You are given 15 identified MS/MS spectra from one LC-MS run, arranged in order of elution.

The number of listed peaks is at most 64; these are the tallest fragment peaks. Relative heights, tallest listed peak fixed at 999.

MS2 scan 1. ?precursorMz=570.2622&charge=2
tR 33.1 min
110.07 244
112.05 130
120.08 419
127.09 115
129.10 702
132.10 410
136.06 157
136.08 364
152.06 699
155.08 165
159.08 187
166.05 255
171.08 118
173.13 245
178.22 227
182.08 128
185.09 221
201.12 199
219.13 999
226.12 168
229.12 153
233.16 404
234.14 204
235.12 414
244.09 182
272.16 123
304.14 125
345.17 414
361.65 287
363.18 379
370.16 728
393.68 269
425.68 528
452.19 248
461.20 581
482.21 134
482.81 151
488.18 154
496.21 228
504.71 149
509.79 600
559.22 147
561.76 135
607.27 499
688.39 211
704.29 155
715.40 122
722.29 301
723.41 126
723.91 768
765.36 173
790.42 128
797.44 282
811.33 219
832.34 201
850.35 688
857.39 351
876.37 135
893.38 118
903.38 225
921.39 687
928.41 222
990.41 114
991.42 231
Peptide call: HPQPM(ox)DQASL
Assignment confidence: near certain, 99%
Mods: oxidation on M5; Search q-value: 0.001
Matched peaks: 219.13 [y2+] | 850.35 [b7+] | 921.39 [b8+] | 461.20 [b8++] | 425.68 [b7++] | 607.27 [b5+] | 345.17 [b3-H2O+] | 235.12 [b2+] | 132.10 [y1+] | 363.18 [b3+] | 857.39 [b8-CH4SO+] | 722.29 [b6+] | 361.65 [b6++] | 452.19 [b8-H2O++] | 110.07 [imm(H)] | 903.38 [b8-H2O+] | 832.34 [b7-H2O+] | 201.12 [y2-H2O+] | 159.08 [int(AS)] | 244.09 [int(DQ)] | 226.12 [int(PQ)] | 704.29 [b6-H2O+] | 488.18 [int(QPM(ox)D)] | 504.71 [b9++] | 559.22 [int(PM(ox)DQA)] | 304.14 [b5++] | 272.16 [y3-H2O+] | 990.41 [b9-H2O+]

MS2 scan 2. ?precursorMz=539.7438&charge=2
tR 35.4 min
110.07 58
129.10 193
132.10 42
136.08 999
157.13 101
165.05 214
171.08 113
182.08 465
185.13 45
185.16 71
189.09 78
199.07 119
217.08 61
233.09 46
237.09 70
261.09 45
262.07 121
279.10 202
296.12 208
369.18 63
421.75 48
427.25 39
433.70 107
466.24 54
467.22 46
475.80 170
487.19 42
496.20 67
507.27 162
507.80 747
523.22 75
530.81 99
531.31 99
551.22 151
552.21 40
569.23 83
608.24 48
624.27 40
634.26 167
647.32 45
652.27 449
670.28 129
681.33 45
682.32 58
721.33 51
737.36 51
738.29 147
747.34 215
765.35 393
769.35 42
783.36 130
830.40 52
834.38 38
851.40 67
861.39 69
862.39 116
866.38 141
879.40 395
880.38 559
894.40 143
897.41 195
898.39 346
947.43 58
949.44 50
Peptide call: ESSQHTLNY
Assignment confidence: near certain, 99%
Mods: none; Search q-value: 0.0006
Matched peaks: 136.08 [imm(Y)] | 880.38 [b8-NH3+] | 182.08 [y1+] | 652.27 [b6-H2O+] | 879.40 [b8-H2O+] | 765.35 [b7-H2O+] | 296.12 [y2+] | 279.10 [y2-NH3+] | 897.41 [b8+] | 551.22 [b5-H2O+] | 783.36 [b7+] | 670.28 [b6+] | 199.07 [b2-H2O+] | 569.23 [b5+] | 189.09 [a2+] | 217.08 [b2+] | 110.07 [imm(H)] | 466.24 [int(HTLN)] | 949.44 [y8+] | 647.32 [y5+]

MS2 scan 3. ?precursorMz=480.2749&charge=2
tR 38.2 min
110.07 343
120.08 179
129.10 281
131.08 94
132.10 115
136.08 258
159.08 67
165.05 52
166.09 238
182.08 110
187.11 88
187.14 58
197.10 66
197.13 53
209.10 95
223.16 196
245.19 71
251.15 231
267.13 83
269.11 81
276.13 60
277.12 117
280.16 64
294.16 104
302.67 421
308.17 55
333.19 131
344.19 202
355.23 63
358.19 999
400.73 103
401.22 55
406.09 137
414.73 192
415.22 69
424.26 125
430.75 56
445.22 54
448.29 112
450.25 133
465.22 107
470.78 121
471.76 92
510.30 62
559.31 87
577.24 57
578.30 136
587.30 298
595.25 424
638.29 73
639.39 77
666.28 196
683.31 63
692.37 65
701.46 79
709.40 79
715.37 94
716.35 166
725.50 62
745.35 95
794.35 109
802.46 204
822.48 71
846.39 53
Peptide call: HLAQHQLL
Assignment confidence: near certain, 99%
Mods: none; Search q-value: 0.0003
Matched peaks: 358.19 [b6++] | 110.07 [imm(H)] | 587.30 [b5+] | 251.15 [b2+] | 223.16 [a2+] | 414.73 [b7++] | 450.25 [b4+] | 132.10 [y1+] | 465.22 [int(AQHQ)] | 294.16 [b5++] | 715.37 [b6+] | 471.76 [precursor-NH3++] | 559.31 [a5+] | 709.40 [y6+] | 245.19 [y2+] | 822.48 [y7+] | 692.37 [y6-NH3+] | 355.23 [y3-H2O+] | 510.30 [y4+]
Likely also present: HAVGDDAQF [z=2] - 166.09 [y1+] | 209.10 [b2+] | 308.17 [b3+] | 595.25 [b6+] | 666.28 [b7+] | 794.35 [b8+]

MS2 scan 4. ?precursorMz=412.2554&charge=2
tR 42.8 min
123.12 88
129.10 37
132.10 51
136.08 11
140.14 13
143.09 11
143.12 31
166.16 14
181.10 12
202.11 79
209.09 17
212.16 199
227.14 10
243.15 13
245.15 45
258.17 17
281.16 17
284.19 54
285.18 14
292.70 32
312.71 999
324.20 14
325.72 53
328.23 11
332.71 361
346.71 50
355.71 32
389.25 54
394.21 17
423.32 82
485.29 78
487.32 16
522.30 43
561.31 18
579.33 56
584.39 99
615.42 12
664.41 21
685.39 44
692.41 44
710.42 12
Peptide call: (pyro)-QPKGKGIL
Assignment confidence: very likely, 90%
Mods: cyclisation to pyroglutamate on the N-terminus; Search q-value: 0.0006
Matched peaks: 579.33 [b6+] | 132.10 [y1+] | 346.71 [b7++] | 692.41 [b7+] | 522.30 [b5+] | 664.41 [a7+] | 561.31 [b6-H2O+] | 209.09 [b2+] | 281.16 [b6-H2O++] | 394.21 [b4+] | 487.32 [y5+] | 181.10 [a2+] | 615.42 [y6+]

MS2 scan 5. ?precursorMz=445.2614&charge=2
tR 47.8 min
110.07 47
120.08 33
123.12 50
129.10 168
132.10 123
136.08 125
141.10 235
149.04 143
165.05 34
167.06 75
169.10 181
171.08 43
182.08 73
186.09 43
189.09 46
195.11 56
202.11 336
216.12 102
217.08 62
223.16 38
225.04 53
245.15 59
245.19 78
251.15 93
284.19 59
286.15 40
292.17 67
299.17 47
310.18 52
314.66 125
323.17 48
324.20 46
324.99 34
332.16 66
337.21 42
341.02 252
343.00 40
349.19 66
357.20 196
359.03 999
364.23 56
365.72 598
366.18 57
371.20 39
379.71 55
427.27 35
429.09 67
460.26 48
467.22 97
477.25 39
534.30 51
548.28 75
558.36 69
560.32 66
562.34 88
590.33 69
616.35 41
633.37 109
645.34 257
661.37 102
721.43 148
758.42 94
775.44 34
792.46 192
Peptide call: PAYKGQIL
Assignment confidence: near certain, 99%
Mods: none; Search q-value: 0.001
Matched peaks: 645.34 [b6+] | 141.10 [a2+] | 792.46 [y7+] | 169.10 [b2+] | 721.43 [y6+] | 136.08 [imm(Y)] | 314.66 [b6-NH3++] | 132.10 [y1+] | 758.42 [b7+] | 245.19 [y2+] | 558.36 [y5+] | 349.19 [int(YKG)] | 332.16 [b3+] | 379.71 [b7++] | 460.26 [b4+] | 323.17 [b6++] | 299.17 [int(GQI)] | 371.20 [b7-NH3++] | 477.25 [int(YKGQ)] | 775.44 [y7-NH3+]

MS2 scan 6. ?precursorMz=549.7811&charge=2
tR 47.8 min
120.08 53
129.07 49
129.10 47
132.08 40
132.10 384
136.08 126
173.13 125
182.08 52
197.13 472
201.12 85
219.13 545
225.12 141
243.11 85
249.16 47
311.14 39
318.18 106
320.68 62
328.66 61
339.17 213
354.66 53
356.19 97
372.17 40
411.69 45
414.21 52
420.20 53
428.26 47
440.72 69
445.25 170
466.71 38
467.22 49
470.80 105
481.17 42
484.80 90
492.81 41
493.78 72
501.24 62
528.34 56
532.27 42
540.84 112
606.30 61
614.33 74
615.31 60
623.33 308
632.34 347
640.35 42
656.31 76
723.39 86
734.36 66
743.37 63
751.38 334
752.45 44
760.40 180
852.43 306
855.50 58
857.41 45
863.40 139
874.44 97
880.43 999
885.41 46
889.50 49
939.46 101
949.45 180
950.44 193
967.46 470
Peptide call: (pyro)-QINQRQESL
Assignment confidence: near certain, 99%
Mods: cyclisation to pyroglutamate on the N-terminus; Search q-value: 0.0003
Matched peaks: 880.43 [b7+] | 219.13 [y2+] | 197.13 [a2+] | 967.46 [b8+] | 132.10 [y1+] | 632.34 [y5+] | 751.38 [b6+] | 623.33 [b5+] | 852.43 [a7+] | 339.17 [b3+] | 950.44 [b8-NH3+] | 760.40 [y6+] | 949.45 [b8-H2O+] | 225.12 [b2+] | 863.40 [b7-NH3+] | 939.46 [a8+] | 874.44 [y7+] | 356.19 [int(INQ)] | 723.39 [a6+] | 243.11 [int(NQ)] | 201.12 [y2-H2O+] | 614.33 [y5-H2O+] | 440.72 [b7++] | 734.36 [b6-NH3+] | 743.37 [y6-NH3+] | 501.24 [int(RQES)] | 606.30 [b5-NH3+] | 615.31 [y5-NH3+] | 414.21 [int(RQE)] | 467.22 [b4+] | 857.41 [y7-NH3+]

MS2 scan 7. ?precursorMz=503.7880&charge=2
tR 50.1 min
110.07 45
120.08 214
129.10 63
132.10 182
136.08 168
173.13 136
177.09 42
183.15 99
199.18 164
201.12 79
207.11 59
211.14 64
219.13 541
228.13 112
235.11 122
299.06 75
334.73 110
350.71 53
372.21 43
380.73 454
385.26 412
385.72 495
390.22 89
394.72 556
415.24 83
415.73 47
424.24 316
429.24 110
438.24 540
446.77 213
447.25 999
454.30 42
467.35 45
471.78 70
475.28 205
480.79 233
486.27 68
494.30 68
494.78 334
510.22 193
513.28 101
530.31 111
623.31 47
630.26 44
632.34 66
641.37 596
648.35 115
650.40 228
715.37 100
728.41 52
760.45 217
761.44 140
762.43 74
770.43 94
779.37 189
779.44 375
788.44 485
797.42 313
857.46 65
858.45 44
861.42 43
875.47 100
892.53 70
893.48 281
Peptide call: GGLERKFSL
Assignment confidence: near certain, 99%
Mods: none; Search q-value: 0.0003
Matched peaks: 641.37 [b6+] | 394.72 [b7++] | 219.13 [y2+] | 438.24 [b8++] | 385.72 [b7-H2O++] | 788.44 [b7+] | 779.44 [y6+] | 494.78 [precursor-H2O++] | 650.40 [y5+] | 760.45 [a7+] | 120.08 [imm(F)] | 446.77 [y7++] | 475.28 [y8++] | 132.10 [y1+] | 761.44 [y6-H2O+] | 235.11 [int(FS)] | 228.13 [b3+] | 429.24 [b8-H2O++] | 513.28 [b5+] | 875.47 [b8+] | 770.43 [b7-H2O+] | 390.22 [y6++] | 201.12 [y2-H2O+] | 494.30 [y4+] | 857.46 [b8-H2O+] | 207.11 [int(FS-CO)] | 858.45 [b8-NH3+]

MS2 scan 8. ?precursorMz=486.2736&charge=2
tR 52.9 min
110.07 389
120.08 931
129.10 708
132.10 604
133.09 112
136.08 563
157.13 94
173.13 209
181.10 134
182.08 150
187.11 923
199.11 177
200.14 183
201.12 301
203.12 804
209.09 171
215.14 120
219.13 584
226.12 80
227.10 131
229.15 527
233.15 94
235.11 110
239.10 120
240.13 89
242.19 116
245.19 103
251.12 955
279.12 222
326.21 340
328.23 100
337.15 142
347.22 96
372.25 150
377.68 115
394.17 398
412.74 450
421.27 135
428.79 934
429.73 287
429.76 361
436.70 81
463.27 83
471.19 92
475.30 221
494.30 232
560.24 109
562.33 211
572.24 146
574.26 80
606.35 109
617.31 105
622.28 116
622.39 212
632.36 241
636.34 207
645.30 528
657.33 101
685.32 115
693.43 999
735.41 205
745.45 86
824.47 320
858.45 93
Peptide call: FMAKKFSL
Assignment confidence: near certain, 99%
Mods: none; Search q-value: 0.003
Matched peaks: 693.43 [y6+] | 251.12 [a2+] | 120.08 [imm(F)] | 132.10 [y1+] | 219.13 [y2+] | 412.74 [y7++] | 824.47 [y7+] | 201.12 [y2-H2O+] | 494.30 [y4+] | 279.12 [b2+] | 475.30 [int(AKKF)] | 622.39 [y5+] | 606.35 [b5+] | 328.23 [int(AKK)] | 347.22 [y6++]

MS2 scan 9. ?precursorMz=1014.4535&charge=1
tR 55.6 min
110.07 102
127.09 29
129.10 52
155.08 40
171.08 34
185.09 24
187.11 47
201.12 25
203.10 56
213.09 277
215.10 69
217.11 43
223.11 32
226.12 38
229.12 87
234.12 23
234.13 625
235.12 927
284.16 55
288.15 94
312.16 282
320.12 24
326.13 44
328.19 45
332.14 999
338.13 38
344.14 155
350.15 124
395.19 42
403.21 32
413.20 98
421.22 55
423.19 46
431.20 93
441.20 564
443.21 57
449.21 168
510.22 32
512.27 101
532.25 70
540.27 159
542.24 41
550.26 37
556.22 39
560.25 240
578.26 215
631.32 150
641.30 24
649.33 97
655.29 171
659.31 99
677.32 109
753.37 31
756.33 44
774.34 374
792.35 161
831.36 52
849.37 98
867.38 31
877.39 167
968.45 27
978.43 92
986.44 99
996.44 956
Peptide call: HPDVEVDGF
Assignment confidence: near certain, 99%
Mods: none; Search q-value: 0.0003
Matched peaks: 996.44 [precursor-H2O+] | 235.12 [b2+] | 441.20 [int(PDVE)] | 774.34 [b7-H2O+] | 312.16 [int(PDV)] | 213.09 [int(PD)] | 560.25 [b5-H2O+] | 578.26 [b5+] | 655.29 [int(PDVEVD)] | 449.21 [b4+] | 877.39 [y8+] | 792.35 [b7+] | 540.27 [int(PDVEV)] | 344.14 [int(DVE)] | 350.15 [b3+] | 677.32 [b6+] | 110.07 [imm(H)] | 659.31 [b6-H2O+] | 849.37 [b8+] | 649.33 [a6+] | 431.20 [b4-H2O+] | 229.12 [int(VE)] | 215.10 [int(DV)] | 443.21 [int(DVEV)] | 421.22 [a4+] | 831.36 [b8-H2O+] | 187.11 [int(DV-CO)] | 328.19 [int(VEV)] | 326.13 [int(DVE-H2O)] | 338.13 [y3+] | 550.26 [a5+] | 223.11 [y2+] | 201.12 [int(VE-CO)] | 185.09 [int(PD-CO)] | 320.12 [y3-H2O+]

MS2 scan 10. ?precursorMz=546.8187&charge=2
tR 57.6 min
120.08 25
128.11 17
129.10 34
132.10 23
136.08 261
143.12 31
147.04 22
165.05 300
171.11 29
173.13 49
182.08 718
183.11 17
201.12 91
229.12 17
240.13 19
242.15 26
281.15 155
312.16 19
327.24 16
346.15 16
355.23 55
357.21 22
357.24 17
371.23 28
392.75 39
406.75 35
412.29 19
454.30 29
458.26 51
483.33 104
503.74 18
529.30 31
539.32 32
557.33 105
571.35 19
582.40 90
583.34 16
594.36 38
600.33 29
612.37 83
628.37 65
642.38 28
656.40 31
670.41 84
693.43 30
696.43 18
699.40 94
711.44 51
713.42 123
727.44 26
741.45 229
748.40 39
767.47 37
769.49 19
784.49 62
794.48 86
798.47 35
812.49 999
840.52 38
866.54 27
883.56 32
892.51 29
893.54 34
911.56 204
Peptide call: VTEKVLAAVY
Assignment confidence: near certain, 99%
Mods: none; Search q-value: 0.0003
Matched peaks: 812.49 [b8+] | 182.08 [y1+] | 136.08 [imm(Y)] | 741.45 [b7+] | 911.56 [b9+] | 281.15 [y2+] | 557.33 [b5+] | 201.12 [b2+] | 794.48 [b8-H2O+] | 670.41 [b6+] | 784.49 [a8+] | 355.23 [int(VLAA)] | 458.26 [b4+] | 173.13 [a2+] | 406.75 [b8++] | 893.54 [b9-H2O+] | 539.32 [b5-H2O+] | 883.56 [a9+] | 143.12 [int(AV-CO)] | 171.11 [int(AV)] | 892.51 [y8+] | 371.23 [b7++] | 242.15 [int(AAV)] | 312.16 [b3-H2O+] | 412.29 [int(KVLA)] | 183.11 [b2-H2O+]

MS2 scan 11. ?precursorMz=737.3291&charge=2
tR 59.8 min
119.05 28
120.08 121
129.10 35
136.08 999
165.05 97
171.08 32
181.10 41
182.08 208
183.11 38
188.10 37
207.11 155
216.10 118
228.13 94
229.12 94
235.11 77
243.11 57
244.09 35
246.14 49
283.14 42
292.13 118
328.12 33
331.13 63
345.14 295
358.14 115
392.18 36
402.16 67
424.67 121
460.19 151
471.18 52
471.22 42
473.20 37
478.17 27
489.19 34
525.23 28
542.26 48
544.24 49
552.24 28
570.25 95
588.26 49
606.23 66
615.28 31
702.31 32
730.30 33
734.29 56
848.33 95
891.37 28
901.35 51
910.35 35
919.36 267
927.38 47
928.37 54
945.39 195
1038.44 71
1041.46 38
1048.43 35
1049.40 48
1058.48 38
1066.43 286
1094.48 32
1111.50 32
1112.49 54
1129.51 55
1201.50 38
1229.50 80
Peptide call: NTDASVNQDIAYY
Assignment confidence: near certain, 99%
Mods: none; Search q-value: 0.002
Matched peaks: 136.08 [imm(Y)] | 345.14 [y2+] | 182.08 [y1+] | 945.39 [b9+] | 207.11 [int(AY-CO)] | 216.10 [b2+] | 358.14 [int(NQD)] | 570.25 [b6-H2O+] | 229.12 [int(DI)] | 235.11 [int(AY)] | 402.16 [b4+] | 331.13 [b3+] | 243.11 [int(NQ)] | 1129.51 [b11+] | 1112.49 [b11-NH3+] | 928.37 [b9-NH3+] | 471.18 [b5-H2O+] | 588.26 [b6+] | 927.38 [b9-H2O+] | 471.22 [int(NQDI)] | 1041.46 [b10-NH3+] | 1058.48 [b10+] | 188.10 [a2+] | 244.09 [int(QD)] | 489.19 [b5+] | 702.31 [b7+] | 1111.50 [b11-H2O+]

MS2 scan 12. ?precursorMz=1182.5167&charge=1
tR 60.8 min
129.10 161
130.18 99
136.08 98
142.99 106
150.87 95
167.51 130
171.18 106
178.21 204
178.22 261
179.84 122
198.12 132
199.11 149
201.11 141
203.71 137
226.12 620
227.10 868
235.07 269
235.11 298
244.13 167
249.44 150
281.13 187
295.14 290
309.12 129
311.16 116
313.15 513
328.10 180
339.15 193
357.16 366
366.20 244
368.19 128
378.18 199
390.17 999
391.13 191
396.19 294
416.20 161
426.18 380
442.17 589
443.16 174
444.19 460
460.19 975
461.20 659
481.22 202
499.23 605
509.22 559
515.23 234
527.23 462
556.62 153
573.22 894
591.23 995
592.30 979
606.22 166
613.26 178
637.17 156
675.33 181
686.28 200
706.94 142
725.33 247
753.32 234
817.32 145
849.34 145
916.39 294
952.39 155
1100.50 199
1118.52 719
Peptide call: MPQSM(ox)PEYAL
Assignment confidence: very likely, 90%
Mods: oxidation on M5; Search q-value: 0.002
Matched peaks: 390.17 [int(PEY)] | 591.23 [b5+] | 592.30 [y5+] | 460.19 [int(PQSM(ox))] | 573.22 [b5-H2O+] | 1118.52 [precursor-CH4SO+] | 461.20 [int(PEYA)] | 313.15 [int(PQS)] | 527.23 [b5-CH4SO+] | 444.19 [b4+] | 357.16 [b3+] | 916.39 [b8-CH4SO+] | 295.14 [int(PQS-H2O)] | 366.20 [y3+] | 753.32 [b7-CH4SO+] | 686.28 [int(PQSM(ox)PE)] | 675.33 [y6-CH4SO+] | 416.20 [a4+] | 817.32 [b7+] | 201.11 [a2+] | 136.08 [imm(Y)]

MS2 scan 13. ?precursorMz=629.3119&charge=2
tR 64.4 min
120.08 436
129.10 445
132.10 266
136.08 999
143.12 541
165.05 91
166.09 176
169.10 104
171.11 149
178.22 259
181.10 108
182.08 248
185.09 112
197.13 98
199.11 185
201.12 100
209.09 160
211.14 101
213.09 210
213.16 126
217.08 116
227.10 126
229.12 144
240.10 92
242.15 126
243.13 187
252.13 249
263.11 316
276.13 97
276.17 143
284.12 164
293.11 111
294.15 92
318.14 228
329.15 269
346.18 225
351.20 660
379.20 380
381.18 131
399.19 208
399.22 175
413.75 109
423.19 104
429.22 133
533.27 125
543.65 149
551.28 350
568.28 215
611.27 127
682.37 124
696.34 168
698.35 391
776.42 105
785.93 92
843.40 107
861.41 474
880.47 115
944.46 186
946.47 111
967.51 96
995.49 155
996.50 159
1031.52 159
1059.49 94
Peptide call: EPAVYFKEQF
Assignment confidence: near certain, 99%
Mods: none; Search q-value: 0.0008
Matched peaks: 136.08 [imm(Y)] | 861.41 [y6+] | 120.08 [imm(F)] | 698.35 [y5+] | 379.20 [b4-H2O+] | 551.28 [y4+] | 568.28 [int(YFKE)] | 199.11 [a2+] | 166.09 [y1+] | 209.09 [b2-H2O+] | 1031.52 [y8+] | 227.10 [b2+] | 533.27 [y4-H2O+] | 946.47 [b8-H2O+] | 843.40 [y6-H2O+] | 423.19 [y3+] | 276.13 [y2-H2O+] | 294.15 [y2+]

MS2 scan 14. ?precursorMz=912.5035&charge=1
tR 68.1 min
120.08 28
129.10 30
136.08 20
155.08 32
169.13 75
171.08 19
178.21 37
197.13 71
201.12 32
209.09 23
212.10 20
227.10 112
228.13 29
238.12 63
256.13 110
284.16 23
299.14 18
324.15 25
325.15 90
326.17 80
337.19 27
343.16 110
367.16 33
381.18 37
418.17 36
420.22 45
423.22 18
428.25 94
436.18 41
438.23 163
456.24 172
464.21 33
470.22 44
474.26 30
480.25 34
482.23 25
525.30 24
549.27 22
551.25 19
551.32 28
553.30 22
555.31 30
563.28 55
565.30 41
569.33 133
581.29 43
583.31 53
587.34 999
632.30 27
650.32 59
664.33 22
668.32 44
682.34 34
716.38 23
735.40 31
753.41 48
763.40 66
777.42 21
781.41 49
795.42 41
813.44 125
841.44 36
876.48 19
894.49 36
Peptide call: VPEPGTSLL
Assignment confidence: near certain, 99%
Mods: none; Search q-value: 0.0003
Matched peaks: 587.34 [y6+] | 456.24 [int(PGTSL)] | 569.33 [y6-H2O+] | 813.44 [y8+] | 227.10 [int(PE)] | 256.13 [int(PGT)] | 343.16 [int(PGTS)] | 326.17 [b3+] | 169.13 [a2+] | 197.13 [b2+] | 763.40 [b8-H2O+] | 238.12 [int(PGT-H2O)] | 650.32 [b7-H2O+] | 563.28 [b6-H2O+] | 781.41 [b8+] | 753.41 [a8+] | 668.32 [b7+] | 581.29 [b6+] | 795.42 [y8-H2O+] | 381.18 [int(PEPG)] | 894.49 [precursor-H2O+] | 480.25 [b5+] | 155.08 [int(PG)] | 201.12 [int(SL)] | 324.15 [int(PEP)] | 482.23 [int(PEPGT)] | 716.38 [y7+] | 209.09 [int(PE-H2O)] | 553.30 [a6+] | 423.22 [b4+]

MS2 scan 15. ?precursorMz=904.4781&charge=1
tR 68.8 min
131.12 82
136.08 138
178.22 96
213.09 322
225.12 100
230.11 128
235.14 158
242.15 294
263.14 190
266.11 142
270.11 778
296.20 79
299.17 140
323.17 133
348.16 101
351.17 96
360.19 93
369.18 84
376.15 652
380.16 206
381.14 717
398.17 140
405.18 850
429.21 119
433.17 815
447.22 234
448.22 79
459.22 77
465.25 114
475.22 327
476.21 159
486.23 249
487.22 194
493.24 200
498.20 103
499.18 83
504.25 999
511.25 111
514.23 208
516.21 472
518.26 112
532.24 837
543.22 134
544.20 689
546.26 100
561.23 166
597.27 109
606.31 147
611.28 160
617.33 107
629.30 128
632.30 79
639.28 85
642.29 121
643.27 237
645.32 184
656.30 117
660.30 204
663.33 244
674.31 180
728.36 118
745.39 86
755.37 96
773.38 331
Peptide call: IQGPDYVL
Assignment confidence: very likely, 90%
Mods: none; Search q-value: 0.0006
Matched peaks: 773.38 [b7+] | 242.15 [b2+] | 663.33 [y6+] | 493.24 [b5-H2O+] | 645.32 [y6-H2O+] | 674.31 [b6+] | 606.31 [y5+] | 299.17 [b3+] | 136.08 [imm(Y)] | 656.30 [b6-H2O+] | 511.25 [b5+] | 755.37 [b7-H2O+] | 745.39 [a7+]

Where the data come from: The sample originates from Homo sapiens. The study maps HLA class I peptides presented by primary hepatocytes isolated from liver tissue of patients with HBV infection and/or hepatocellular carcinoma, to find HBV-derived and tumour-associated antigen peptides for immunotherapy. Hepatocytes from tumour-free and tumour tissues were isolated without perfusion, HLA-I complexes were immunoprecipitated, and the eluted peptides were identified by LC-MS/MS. Experimental condition: extract: HLA-I bound peptides (immunoprecipitation). Which protease was used? None; the peptides were measured undigested. Acquired on Orbitrap Fusion Lumos with HCD.